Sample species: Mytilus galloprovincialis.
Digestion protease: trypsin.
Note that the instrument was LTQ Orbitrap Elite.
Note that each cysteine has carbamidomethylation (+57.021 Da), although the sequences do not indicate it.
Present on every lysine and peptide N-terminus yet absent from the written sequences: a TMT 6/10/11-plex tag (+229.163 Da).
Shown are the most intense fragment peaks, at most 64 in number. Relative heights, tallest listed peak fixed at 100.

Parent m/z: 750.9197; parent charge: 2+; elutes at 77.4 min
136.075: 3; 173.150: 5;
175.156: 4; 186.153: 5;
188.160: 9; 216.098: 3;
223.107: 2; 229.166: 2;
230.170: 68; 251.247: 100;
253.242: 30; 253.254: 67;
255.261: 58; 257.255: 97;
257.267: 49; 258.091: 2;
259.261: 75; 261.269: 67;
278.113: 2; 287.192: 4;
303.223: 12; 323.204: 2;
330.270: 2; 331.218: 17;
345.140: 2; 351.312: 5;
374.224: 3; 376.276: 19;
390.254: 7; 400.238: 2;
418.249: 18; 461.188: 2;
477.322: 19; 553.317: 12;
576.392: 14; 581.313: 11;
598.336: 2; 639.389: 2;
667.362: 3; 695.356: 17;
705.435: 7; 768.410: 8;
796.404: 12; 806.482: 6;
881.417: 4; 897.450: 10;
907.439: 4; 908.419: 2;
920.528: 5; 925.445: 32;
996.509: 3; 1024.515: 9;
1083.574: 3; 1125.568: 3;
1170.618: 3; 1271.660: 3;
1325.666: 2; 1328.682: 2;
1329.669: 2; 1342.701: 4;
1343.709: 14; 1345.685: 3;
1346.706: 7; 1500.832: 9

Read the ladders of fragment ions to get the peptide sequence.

Precursor at m/z 750.9197 and 2+, hence neutral mass 1499.825 Da.

Start at 19.018 (water plus a proton) and follow the y series from the C-terminus:
y1 376.276: +357.258 = K(+229.16)
y2 477.322: +101.046 = T
y3 576.392: +99.070 = V
y4 705.435: +129.043 = E
y5 806.482: +101.047 = T
y6 920.528: +114.046 = N
y8 1170.618: +250.090 = tentatively S + Y, order unknown
Subtracting the last y ion from MH+: 330.21 = T with the terminal +229.16

b series, N-terminal end first, starting from the mass of a proton (1.007):
b1 331.218: +330.211 = T with the terminal +229.16
b2 418.249: +87.031 = S
b3 581.313: +163.064 = Y
b4 695.356: +114.043 = N
b5 796.404: +101.048 = T
b6 925.445: +129.041 = E
b7 1024.515: +99.070 = V
b8 1125.568: +101.053 = T
Spacing between the final b ion and MH+ minus water: 357.25 = K(+229.16)

matched_peptide = TSYNTEVTK; calculated_mass = 1499.824 Da.

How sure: very strong
Explained peaks: 230.170 (tag ion) | 925.445 (b6) | 376.276 (y1) | 477.322 (y2) | 418.249 (b2) | 331.218 (b1) | 695.356 (b4) | 576.392 (y3) | 553.317 (a3) | 303.223 (a1) | 796.404 (b5) | 581.313 (b3) | 897.450 (a6) | 1024.515 (b7) | 1500.832 (p) | 768.410 (a5) | 390.254 (a2) | 705.435 (y4) | 806.482 (y5) | 920.528 (y6) | 907.439 (b6-18) | 136.075 (imm. Y) | 1170.618 (y8) | 1125.568 (b8) | 667.362 (a4) | 908.419 (b6-17) | 345.140 (int NTE) | 400.238 (b2-18)